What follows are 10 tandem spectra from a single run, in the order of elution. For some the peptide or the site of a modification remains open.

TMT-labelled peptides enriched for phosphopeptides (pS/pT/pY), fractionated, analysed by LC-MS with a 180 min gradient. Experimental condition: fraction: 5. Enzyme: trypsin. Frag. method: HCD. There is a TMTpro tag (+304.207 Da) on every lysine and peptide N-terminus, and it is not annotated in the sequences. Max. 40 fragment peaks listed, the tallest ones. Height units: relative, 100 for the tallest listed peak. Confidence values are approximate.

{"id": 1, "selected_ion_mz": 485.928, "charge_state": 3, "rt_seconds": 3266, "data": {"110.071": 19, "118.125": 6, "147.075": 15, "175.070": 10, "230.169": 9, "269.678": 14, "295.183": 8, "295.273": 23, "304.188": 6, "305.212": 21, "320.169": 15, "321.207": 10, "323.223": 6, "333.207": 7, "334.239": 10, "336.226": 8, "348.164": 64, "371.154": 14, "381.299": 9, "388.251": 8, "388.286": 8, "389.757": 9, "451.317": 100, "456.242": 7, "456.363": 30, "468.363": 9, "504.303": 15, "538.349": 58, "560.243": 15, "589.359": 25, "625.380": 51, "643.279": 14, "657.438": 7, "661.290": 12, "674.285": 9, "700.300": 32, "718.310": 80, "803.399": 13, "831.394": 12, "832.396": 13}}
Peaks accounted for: 451.317 y1 +K, 538.349 y2 +S, 269.678 y2++, 625.380 y3 +S, 718.310 b3 +T(ph)MT, 831.394 b4 +I, 304.188 y3-H2O++, 700.300 b3-H2O, 803.399 a4, 147.075 int SS-CO, 175.070 int SS, 305.212 whole tag, 832.396 b4 isotope
Matches:
- T(ph)MTISSK: 0.90
Intensity explained: 53%; Backbone bonds with an ion: 4 of 6; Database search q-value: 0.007; Observed mass: 1454.762 Da; Residues whose order the peaks leave open: T1-T3

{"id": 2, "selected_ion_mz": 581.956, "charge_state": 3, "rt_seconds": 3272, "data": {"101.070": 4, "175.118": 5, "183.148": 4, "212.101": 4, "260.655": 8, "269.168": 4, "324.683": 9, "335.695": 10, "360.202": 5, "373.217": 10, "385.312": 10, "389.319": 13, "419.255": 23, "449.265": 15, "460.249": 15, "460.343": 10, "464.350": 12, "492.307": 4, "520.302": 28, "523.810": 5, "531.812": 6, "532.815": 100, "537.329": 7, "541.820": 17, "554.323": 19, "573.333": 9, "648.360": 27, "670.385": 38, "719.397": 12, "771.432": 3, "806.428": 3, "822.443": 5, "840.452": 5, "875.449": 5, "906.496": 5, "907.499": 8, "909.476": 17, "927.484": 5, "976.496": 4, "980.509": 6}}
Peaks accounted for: 175.118 y1 +R, 373.217 y3 +PT, 460.249 y4 +S, 573.333 y5 +L, 670.385 y6 +P, 335.695 y6++, 771.432 y7 +T, 449.265 b2 +SG, 520.302 b3 +A, 648.360 b4 +Q, 719.397 b5 +A, 806.428 b6 +S, 840.452 y8-H3PO4, 927.484 y9-H3PO4, 875.449 b7-H3PO4, 976.496 b8-H3PO4, 492.307 a3, 101.070 imm Q
Matches:
- SGAQASS(ph)TPLSPTR: 0.90
- SGAQASST(ph)PLSPTR: 0.05
Same sequence; the site is what is uncertain.
Intensity explained: 40%; Backbone bonds with an ion: 11 of 13; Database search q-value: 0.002; Observed mass: 1742.846 Da; Residues whose order the peaks leave open: S1-G2, P12-T13

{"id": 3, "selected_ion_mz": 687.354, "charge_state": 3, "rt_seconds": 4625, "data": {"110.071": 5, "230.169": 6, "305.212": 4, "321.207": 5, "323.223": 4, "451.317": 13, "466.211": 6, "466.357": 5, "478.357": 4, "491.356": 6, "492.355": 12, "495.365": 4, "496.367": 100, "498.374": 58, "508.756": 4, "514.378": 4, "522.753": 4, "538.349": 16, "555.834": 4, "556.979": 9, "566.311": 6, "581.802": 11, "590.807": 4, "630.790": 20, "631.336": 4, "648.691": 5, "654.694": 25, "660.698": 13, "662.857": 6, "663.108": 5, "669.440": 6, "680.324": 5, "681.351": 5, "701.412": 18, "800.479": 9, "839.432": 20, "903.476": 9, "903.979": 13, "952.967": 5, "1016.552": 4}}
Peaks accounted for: 451.317 y1 +K, 538.349 y2 +S, 701.412 y3 +Y, 800.479 y4 +V, 1016.552 y6 +TD, 466.211 b5++, 522.753 b6++ +L, 630.790 b8++ +TD, 680.324 b9++ +V, 581.802 b8-H3PO4++, 631.336 b9-H3PO4++, 654.694 prec-H3PO4+++, 681.351 prec-H2O+++, 305.212 whole tag
Matches:
- SRSS(ph)ELTDVYSK: 0.35
- SRS(ph)SELTDVYSK: 0.30
- S(ph)RSSELTDVYSK: 0.25
Same sequence; the site is what is uncertain.
Observed mass: 2059.040 Da

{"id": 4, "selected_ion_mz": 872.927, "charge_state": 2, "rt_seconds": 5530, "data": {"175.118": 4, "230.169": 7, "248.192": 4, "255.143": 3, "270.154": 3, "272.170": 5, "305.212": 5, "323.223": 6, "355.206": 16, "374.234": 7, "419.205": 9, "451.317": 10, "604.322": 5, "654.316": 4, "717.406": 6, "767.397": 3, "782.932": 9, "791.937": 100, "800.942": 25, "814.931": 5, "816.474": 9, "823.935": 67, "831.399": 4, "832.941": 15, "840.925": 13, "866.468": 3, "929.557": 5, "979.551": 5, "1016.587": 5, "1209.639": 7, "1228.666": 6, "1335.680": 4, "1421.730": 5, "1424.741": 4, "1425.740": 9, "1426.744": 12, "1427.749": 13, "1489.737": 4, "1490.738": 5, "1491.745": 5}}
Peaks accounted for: 175.118 y1 +R, 272.170 y2 +P, 419.205 y3 +M(ox), 831.399 y7, 255.143 y2-NH3, 355.206 y3-CH4SO, 654.316 y6-CH4SO, 866.468 y8-CH4SO, 979.551 y9-CH4SO, 604.322 b3-H3PO4, 717.406 b4-H3PO4, 816.474 b5-H3PO4, 929.557 b6-H3PO4, 1016.587 b7-H3PO4, 1228.666 b9-H3PO4, 823.935 prec-H3PO4++, 840.925 prec-CH4SO++, 305.212 whole tag
Matches:
- S(ph)TELVLSPDM(ox)PR: 0.95
Intensity explained: 39%; Backbone bonds with an ion: 4 of 11; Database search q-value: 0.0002; Observed mass: 1743.839 Da; Residues whose order the peaks leave open: S1-V5, L6-D9

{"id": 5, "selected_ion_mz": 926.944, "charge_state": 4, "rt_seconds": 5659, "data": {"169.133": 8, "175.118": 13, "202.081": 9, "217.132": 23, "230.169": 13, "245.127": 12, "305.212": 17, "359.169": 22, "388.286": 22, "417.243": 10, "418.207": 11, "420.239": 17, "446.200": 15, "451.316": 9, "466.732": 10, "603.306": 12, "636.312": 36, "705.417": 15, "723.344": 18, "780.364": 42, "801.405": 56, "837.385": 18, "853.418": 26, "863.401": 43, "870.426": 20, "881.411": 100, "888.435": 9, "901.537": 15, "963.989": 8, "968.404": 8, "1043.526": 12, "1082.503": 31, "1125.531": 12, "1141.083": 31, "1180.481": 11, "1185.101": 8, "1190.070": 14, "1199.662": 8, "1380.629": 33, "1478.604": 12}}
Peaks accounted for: 175.118 y1 +R, 417.243 y3 +IE, 603.306 y5 +GE, 801.405 y7 +PT, 968.404 y8 +S(ph), 1180.481 y10 +PD, 1478.604 y13 +PSN, 1190.070 y19++, 420.239 b1 +D, 636.312 b3 +TD, 723.344 b4 +S, 780.364 b5 +G, 881.411 b6 +T, 1125.531 b8 +PF, 870.426 y8-H3PO4, 1082.503 y10-H3PO4, 1380.629 y13-H3PO4, 963.989 y15-H3PO4++, 1141.083 y19-H3PO4++, 863.401 b6-H2O, 853.418 a6, 202.081 int NS, 217.132 int PF-CO, 245.127 int PF, 359.169 int PFN, 446.200 int PFNS, 705.417 int SANK, 901.537 int PVSANK, 305.212 whole tag
Matches:
- DTDSGTPFNSPVSANKPSNPDS(ph)PTGEIER: 0.98
Intensity explained: 84%; Backbone bonds with an ion: 14 of 28; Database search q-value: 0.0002; Observed mass: 3703.747 Da; Residues whose order the peaks leave open: T2-D3, P7-F8, N9-S10, P11-K16, P17-N19, P20-D21, P23-T24, G25-E26, I27-E28

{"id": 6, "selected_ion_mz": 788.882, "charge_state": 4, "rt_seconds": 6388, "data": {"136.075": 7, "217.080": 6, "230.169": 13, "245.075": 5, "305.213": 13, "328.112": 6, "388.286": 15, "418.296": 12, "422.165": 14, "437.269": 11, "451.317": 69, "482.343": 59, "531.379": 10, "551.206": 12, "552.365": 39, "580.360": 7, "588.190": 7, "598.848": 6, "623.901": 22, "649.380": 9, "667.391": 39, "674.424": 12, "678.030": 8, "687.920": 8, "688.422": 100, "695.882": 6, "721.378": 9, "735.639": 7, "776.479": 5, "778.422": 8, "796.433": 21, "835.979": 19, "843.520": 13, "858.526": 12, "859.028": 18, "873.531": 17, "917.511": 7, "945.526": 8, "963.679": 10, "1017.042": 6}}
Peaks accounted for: 451.317 y1 +K, 552.365 y2 +T, 667.391 y3 +D, 796.433 y4 +E, 418.296 b1 +L, 531.379 b2 +L, 963.679 b3 +K, 482.343 b3++, 623.901 b6++ +PGE, 688.422 b7++ +E, 649.380 y3-H2O, 778.422 y4-H2O, 835.979 b10-H3PO4++, 917.511 b11-H3PO4++, 217.080 int DT, 245.075 int DE, 136.075 imm Y, 305.213 whole tag
Matches:
- LLKPGEEPS(ph)EYT(ph)DEEDTK: 0.75
- LLKPGEEPS(ph)EY(ph)TDEEDTK: 0.20
Same sequence; the site is what is uncertain.
Observed mass: 3151.499 Da

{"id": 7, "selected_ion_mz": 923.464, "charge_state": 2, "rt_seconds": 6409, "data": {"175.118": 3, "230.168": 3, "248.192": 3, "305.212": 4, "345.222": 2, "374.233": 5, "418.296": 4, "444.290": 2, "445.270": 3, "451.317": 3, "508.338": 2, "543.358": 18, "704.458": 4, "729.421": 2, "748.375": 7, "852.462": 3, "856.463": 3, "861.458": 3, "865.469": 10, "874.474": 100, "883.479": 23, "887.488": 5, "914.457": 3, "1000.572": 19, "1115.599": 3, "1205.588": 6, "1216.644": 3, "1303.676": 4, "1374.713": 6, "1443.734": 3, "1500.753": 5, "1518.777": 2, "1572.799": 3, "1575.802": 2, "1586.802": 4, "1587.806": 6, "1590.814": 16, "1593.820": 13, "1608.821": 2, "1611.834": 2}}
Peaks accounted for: 175.118 y1 +R, 345.222 y3 +LG, 444.290 y4 +V, 543.358 y5 +V, 729.421 y7 +AD, 887.488 y9 +GT, 1000.572 y10 +L, 1115.599 y11 +D, 1216.644 y12 +T, 1303.676 y13 +S, 1374.713 y14 +A, 445.270 b2-H3PO4, 748.375 b5-H3PO4, 861.458 b6-H3PO4, 1205.588 b10-H3PO4, 874.474 prec-H3PO4++, 914.457 prec-H2O++, 305.212 whole tag
Matches:
- S(ph)ASTDLGTADVVLGR: 0.99
Intensity explained: 62%; Backbone bonds with an ion: 11 of 14; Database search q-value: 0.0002; Observed mass: 1844.913 Da; Residues whose order the peaks leave open: G7-T8, A9-D10, L13-G14

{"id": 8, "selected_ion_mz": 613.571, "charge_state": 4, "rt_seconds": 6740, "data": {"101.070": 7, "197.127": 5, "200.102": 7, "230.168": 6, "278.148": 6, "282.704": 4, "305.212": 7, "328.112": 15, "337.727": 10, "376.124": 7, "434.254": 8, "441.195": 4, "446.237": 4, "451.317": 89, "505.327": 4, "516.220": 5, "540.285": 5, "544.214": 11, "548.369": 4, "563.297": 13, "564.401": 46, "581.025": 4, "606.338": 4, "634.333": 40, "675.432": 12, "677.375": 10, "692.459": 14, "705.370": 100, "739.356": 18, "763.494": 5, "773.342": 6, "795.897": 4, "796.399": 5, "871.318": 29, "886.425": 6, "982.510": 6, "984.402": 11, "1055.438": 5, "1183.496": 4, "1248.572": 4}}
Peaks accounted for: 451.317 y1 +K, 564.401 y2 +L, 282.704 y2++, 692.459 y3 +Q, 763.494 y4 +A, 434.254 b1 +E, 563.297 b2 +E, 634.333 b3 +A, 705.370 b4 +A, 1248.572 b9, 675.432 y3-NH3, 982.510 b7-H3PO4, 606.338 a3, 677.375 a4, 200.102 int AQ, 328.112 int PDD, 376.124 int PPT(ph), 441.195 int PDDL, 544.214 int PPT(ph)PA, 101.070 imm Q, 305.212 whole tag
Matches:
- EEAAPPT(ph)PAPDDLAQLK: 0.99
Intensity explained: 75%; Backbone bonds with an ion: 9 of 16; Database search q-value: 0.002; Observed mass: 2450.255 Da; Residues whose order the peaks leave open: P5-A9, P10-L13

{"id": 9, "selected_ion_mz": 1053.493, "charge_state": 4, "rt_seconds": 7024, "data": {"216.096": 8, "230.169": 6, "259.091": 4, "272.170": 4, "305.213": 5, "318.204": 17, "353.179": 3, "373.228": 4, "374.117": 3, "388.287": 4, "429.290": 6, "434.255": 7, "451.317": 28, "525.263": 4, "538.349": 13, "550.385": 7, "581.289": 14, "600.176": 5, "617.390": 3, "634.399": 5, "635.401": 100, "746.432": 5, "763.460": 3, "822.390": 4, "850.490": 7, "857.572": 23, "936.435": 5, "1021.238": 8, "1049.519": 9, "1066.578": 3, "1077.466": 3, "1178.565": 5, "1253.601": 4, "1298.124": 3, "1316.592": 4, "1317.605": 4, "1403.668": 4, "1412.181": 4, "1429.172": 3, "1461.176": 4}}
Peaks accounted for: 451.317 y1 +K, 538.349 y2 +S, 635.401 y3 +P, 318.204 y3++, 763.460 y4 +Q, 850.490 y5 +S, 434.255 b1 +E, 581.289 b2 +M(ox), 822.390 b5 +PGS, 936.435 b6 +N, 1049.519 b7 +I, 1178.565 b8 +E, 617.390 y3-H2O, 746.432 y4-NH3, 373.228 y4-H2O++, 1077.466 b16-H3PO4++, 216.096 int QS, 259.091 int EE, 305.213 whole tag
Matches:
- EM(ox)PGSNIES(ph)S(ph)PEVEERPAVLSALDQSQSQPSK: 0.65
- EM(ox)PGSNIESS(ph)PEVEERPAVLSALDQS(ph)QSQPSK: 0.10
- EM(ox)PGSNIESS(ph)PEVEERPAVLS(ph)ALDQSQSQPSK: 0.05
Same sequence; the site is what is uncertain.
Observed mass: 4209.943 Da

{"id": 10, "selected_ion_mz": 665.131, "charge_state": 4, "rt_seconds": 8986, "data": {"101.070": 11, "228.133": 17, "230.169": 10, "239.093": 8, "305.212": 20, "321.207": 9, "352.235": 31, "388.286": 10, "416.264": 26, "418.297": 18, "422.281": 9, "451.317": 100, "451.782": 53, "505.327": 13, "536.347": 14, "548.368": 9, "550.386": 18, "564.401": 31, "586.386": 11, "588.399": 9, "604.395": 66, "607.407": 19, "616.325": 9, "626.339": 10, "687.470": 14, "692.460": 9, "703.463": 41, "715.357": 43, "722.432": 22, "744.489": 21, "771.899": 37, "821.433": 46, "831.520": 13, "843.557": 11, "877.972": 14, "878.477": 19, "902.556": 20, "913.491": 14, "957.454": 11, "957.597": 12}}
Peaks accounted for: 451.317 y1 +K, 564.401 y2 +L, 692.460 y3 +Q, 715.357 y8++, 771.899 y9++ +L, 821.433 y10++ +V, 877.972 y11++ +L, 913.491 y12++ +A, 418.297 b1 +I, 505.327 b2 +S, 604.395 b3 +V, 703.463 b4 +V, 831.520 b5 +Q, 902.556 b6 +A, 586.386 b3-H2O, 228.133 int VQ, 101.070 imm Q, 305.212 whole tag, 878.477 y11++ isotope
Matches:
- ISVVQALVLTQQY(ph)HQLK as its M+1 isotope: 0.99
Intensity explained: 62%; Backbone bonds with an ion: 12 of 16; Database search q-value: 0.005; Observed mass: 2656.495 Da (M+1 peak); Residues whose order the peaks leave open: T10-H14